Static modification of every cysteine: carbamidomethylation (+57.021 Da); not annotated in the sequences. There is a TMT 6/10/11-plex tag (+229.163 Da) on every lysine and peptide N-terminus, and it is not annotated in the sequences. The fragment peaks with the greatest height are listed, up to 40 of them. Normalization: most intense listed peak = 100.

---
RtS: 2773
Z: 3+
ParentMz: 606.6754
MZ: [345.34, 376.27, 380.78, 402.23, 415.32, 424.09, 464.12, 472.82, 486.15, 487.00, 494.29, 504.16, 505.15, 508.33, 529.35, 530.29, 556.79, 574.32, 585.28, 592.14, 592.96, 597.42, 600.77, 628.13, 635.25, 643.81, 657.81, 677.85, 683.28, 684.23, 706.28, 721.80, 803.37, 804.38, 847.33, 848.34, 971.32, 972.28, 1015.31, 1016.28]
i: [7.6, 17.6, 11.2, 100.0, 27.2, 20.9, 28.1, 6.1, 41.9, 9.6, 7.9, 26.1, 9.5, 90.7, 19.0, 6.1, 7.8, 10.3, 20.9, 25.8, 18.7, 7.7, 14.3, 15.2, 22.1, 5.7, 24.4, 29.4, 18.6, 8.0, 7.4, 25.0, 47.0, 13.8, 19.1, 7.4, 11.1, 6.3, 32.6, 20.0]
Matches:
1) PHPQASPAPAMQK: firm
Modifications: only the fixed ones; Molecular formula: C75[13C]8H134N20[15N]2O21S; Error: +1.1 ppm; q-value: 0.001; Precursor neutral mass: 1817.004 Da
Assigned peaks:
- b4++, 345.34
- y1, 376.27
- b5++, 380.78
- y5++, 402.23
- b6-H2O++, 415.32
- b6++, 424.09
- b2, 464.12
- b7++, 472.82
- y7++ or y2-H2O, 486.15
- y2, 504.16
- y2 isotope, 505.15
- b8++, 508.33
- b10++, 592.14
- precursor-H2O+++, 600.77
- y3, 635.25
- b11++, 657.81
- y11++, 677.85
- y4, 706.28
- b12++, 721.80
- y5, 803.37
- y5 isotope, 804.38
- b6, 847.33
- b6 isotope, 848.34
- y7, 971.32
- y7 isotope, 972.28
- b8, 1015.31
- b8 isotope, 1016.28

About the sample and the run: Species in the dataset: Homo sapiens and Mus musculus. Proteins were proteolysed with trypsin. Dissociation method: CID. Fragment m/z values are accurate only to about 0.5.